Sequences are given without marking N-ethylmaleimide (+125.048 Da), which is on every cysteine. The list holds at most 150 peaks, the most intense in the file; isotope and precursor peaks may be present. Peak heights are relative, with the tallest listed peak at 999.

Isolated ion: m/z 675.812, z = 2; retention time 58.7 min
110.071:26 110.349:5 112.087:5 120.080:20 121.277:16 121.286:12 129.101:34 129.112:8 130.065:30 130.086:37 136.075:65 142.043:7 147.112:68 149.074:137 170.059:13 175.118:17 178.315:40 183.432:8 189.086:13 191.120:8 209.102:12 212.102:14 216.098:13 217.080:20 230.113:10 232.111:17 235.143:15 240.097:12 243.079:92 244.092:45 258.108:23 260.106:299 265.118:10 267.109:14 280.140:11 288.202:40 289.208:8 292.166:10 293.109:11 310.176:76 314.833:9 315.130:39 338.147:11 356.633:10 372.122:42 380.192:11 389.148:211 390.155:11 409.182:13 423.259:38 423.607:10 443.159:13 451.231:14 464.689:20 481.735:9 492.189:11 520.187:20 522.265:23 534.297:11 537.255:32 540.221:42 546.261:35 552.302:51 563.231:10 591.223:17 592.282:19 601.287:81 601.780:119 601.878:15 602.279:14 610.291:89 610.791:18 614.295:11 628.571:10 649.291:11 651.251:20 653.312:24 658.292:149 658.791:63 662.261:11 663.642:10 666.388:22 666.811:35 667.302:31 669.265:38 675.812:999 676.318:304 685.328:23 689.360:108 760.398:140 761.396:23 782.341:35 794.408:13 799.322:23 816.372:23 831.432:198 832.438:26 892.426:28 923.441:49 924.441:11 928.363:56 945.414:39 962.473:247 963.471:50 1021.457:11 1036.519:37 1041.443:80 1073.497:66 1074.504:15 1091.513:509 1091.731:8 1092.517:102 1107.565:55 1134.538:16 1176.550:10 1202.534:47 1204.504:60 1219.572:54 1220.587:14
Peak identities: y1 +K 147.112 | y2 +Y 310.176 | y3 +L 423.259 | y4 +E 552.302 | y5 +H 689.360 | y6 +A 760.398 | y7 +A 831.432 | y8 +M 962.473 | y8 2+ 481.735 | y9 +E 1091.513 | y9 2+ 546.261 | y10 +Q 1219.572 | y10 2+ 610.291 | b2 +MQ 260.106 | b3 +E 389.148 | b4 +M 520.187 | b5 +A 591.223 | b6 +A 662.261 | b7 +H 799.322 | b8 +E 928.363 | b8 2+ 464.689 | b9 +L 1041.443 | b10 +Y 1204.504 | y1-H2O 129.101 | y1-NH3 130.086 | y2-H2O 292.166 | y4-H2O 534.297 | y9-H2O 1073.497 | y9-H2O 2+ 537.255 | y10-NH3 1202.534 | y10-H2O 2+ 601.287 | y10-NH3 2+ 601.780 | b2-NH3 243.079 | b3-NH3 372.122 | a2 232.111 | a5 563.231 | prec-H2O 2+ 666.811 | prec-NH3 2+ 667.302 | prec 2+ 675.812 | internal-AH 209.102 | internal-QE-CO 230.113 | internal-QE-H2O 240.097 | internal-QE 258.108 | internal-HE 267.109 | internal-AAH 280.140 | internal-AHE 338.147 | internal-HEL 380.192 | internal-AAHE 409.182 | internal-AHEL 451.231 | immonium H 110.071 | immonium Y 136.075 | b3 iso1 390.155 | y10-NH3 2+ iso1 602.279 | y10 2+ iso1 610.791 | prec 2+ iso1 676.318 | y6 iso1 761.396 | y7 iso1 832.438 | y8 iso1 963.471 | y9-H2O iso1 1074.504 | y9 iso1 1092.517
Proposed peptide: MQEMAAHELYK
Confidence: 0.99
PTMs: none | Chemical formula: C58H91N15O18S2 | Calculated monoisotopic mass: 1349.6108 Da | Explained intensity: 77% | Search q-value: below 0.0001 | Neutral mass: 1349.609 Da | Order not fixed by the main ion series: none

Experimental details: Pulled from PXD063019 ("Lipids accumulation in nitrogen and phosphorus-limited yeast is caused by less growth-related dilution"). Species in the dataset: Yarrowia lipolytica and Rhodotorula toruloides. Experimental condition: strain: IFO0880; material: cells; method: label-free data-dependent acquisition, Orbitrap Fusion Lumos. Proteolysis was carried out with trypsin. For these spectra the fragmentation method was HCD.